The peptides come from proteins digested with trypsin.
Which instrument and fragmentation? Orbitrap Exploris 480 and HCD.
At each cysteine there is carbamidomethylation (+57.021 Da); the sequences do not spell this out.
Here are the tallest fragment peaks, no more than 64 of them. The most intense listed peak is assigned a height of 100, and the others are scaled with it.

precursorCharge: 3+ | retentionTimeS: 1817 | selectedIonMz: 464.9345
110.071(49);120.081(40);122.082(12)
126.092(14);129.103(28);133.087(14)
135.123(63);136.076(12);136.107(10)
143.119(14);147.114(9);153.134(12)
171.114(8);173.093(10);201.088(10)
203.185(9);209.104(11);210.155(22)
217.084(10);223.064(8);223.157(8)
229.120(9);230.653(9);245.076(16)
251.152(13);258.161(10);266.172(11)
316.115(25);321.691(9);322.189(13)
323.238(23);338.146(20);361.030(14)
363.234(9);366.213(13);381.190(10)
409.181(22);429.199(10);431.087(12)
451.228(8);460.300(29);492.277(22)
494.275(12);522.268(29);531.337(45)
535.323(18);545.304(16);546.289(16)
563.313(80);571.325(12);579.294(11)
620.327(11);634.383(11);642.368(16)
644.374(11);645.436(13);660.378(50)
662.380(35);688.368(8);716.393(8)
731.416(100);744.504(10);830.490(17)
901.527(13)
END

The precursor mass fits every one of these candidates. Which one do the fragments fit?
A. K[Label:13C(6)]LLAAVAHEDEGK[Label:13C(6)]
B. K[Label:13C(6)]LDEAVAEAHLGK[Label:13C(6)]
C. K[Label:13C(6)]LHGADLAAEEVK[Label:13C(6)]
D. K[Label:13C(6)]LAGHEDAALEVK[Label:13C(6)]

Answer: B
Counting the matched b and y ions gives 2 for A, 16 for B, 1 for C and 3 for D.

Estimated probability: 99%
Annotated peaks:
- immonium H, 110.071
- y1-H2O, 135.123
- y1-NH3, 136.107
- int(AV-CO), 143.119
- y1, 153.134
- int(AV), 171.114
- int(EA-CO), 173.093
- int(EA), 201.088
- int(AH), 209.104
- y2, 210.155
- int(DE-CO), 217.084
- int(HL-CO), 223.157
- int(LD), 229.120
- y4^2, 230.653
- int(DE), 245.076
- int(HL), 251.152
- y5^2, 266.172
- int(DEA), 316.115
- y6-H2O^2, 321.691
- int(AHL), 322.189
- y3, 323.238
- int(EAH), 338.146
- b3, 363.234
- y7^2, 366.213
- int(AEAH), 409.181
- int(LDEA), 429.199
- int(EAHL), 451.228
- y4, 460.300
- b4, 492.277
- y5, 531.337
- a5, 535.323
- b5-H2O, 545.304
- b5-NH3, 546.289
- b5, 563.313
- y6-H2O, 642.368
- b6-H2O, 644.374
- y6, 660.378
- b6, 662.380
- b7-NH3, 716.393
- y7, 731.416
- y8, 830.490
- y9, 901.527